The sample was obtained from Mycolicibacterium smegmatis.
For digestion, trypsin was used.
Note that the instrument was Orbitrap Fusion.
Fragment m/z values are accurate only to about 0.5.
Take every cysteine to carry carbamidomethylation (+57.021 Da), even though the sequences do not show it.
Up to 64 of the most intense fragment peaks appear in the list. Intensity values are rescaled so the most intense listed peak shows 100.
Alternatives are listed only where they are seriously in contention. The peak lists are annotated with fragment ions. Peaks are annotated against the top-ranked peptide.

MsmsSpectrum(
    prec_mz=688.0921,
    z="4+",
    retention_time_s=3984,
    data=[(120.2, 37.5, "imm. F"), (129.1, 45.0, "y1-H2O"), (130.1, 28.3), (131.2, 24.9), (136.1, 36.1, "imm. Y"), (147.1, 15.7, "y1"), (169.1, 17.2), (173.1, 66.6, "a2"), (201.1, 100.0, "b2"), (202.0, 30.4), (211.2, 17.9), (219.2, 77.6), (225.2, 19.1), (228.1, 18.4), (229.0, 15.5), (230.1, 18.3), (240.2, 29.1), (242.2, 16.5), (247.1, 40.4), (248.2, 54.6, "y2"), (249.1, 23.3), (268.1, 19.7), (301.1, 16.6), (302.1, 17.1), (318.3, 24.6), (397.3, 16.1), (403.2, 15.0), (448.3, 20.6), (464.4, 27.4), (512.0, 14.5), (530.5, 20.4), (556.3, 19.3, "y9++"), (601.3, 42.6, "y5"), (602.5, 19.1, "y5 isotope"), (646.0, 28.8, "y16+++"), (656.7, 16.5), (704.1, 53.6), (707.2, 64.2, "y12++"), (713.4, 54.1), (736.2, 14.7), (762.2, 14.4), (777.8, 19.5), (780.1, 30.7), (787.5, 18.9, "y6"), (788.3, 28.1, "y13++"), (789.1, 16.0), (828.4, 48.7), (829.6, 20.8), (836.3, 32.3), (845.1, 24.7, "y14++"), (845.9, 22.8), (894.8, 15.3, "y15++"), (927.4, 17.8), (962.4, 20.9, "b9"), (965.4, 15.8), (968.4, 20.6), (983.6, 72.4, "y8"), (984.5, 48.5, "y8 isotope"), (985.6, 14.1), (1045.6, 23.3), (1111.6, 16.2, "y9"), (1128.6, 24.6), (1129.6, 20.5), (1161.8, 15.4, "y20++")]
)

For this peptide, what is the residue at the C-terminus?
Residue: lysine (K).

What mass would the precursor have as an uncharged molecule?
Computed: 2748.339 Da. Method: (m/z − 1.00728) × 4.

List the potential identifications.
AEVQTDGNFVLYTAEKPVWHTDTK [0.99]